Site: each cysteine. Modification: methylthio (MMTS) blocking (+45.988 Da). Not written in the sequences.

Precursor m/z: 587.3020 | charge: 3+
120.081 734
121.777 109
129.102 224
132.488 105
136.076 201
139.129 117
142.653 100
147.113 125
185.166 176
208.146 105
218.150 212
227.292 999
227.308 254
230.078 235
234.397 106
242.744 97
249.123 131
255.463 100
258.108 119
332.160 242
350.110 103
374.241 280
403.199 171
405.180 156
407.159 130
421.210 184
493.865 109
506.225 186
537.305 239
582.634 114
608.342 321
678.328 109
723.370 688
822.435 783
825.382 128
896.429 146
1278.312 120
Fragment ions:
y1 +K 147.113
y2 +A 218.150
y4 +GV 374.241
y5 +Y 537.305
y6 +A 608.342
y7 +D 723.370
y8 +V 822.435
b2 +FT 249.123
b4 +TA 421.210
b7 +FQE 825.382
y1-H2O 129.102
b3-H2O 332.160
b4-H2O 403.199
b6-H2O 678.328
internal QE 258.108
internal FQE 405.180
internal DAYG 407.159
Imm-F 120.081
Imm-Y 136.076
Best hit: FTTAFQEIVDAYGVAK, 0.99
Mods: none | Calculated mass: 1758.8829 Da | Mass error: +0.7 ppm | Matched intensity: 61% | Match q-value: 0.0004 | Neutral mass: 1758.884 Da

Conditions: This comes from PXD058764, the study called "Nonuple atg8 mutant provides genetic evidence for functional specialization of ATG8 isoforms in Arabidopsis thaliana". Origin (species): Arabidopsis thaliana. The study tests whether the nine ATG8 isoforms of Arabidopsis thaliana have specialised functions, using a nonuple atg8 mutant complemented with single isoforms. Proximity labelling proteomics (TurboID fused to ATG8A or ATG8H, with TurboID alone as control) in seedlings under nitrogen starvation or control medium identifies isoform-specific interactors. Seedlings in ½ MS or nitrogen-free ½ MS overnight, 50 µM biotin 1 h; streptavidin pull-down, on-bead trypsin digestion; nanoLC C18 120 min gradient, Orbitrap Exploris 480 DDA with FAIMS (CV −45/−60/−75 V). The sample: strain: Col-0; material: seedlings, 7-day-old; extract: streptavidin pull-down of biotinylated proteins, on-bead trypsin digest. Enzyme: trypsin. Measured on Orbitrap Exploris 480 (HCD).